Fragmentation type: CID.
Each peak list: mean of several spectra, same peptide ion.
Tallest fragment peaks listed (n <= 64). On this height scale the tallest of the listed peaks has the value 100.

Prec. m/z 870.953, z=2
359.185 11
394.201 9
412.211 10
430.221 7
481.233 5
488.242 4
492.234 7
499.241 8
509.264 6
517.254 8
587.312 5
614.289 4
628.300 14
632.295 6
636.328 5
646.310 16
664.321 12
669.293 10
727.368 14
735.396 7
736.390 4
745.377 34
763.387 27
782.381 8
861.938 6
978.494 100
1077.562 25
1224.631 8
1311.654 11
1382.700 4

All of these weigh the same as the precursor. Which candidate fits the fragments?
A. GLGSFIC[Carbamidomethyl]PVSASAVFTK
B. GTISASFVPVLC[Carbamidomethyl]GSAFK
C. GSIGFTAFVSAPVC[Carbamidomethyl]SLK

It is B, GTISASFVPVLC[Carbamidomethyl]GSAFK. The b and y ion matches total 0 for A, 13 for B and 0 for C.

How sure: very high
Explained peaks: y5 (509.264), y6 (669.293), y7 (782.381), y9 (978.494), y10 (1077.562), y11 (1224.631), y12 (1311.654), y13 (1382.700), b4 (359.185), b5 (430.221), b6 (517.254), b7 (664.321), b8 (763.387), y5-NH3 (492.234), y9-NH3^2 (481.233), b5-H2O (412.211), b6-H2O (499.241), b7-H2O (646.310), b8-H2O (745.377), a7 (636.328), a8 (735.396), prec-H2O^2 (861.938), PVLC[Carbamidomethyl]GS internal (614.289), a8 isotope (736.390)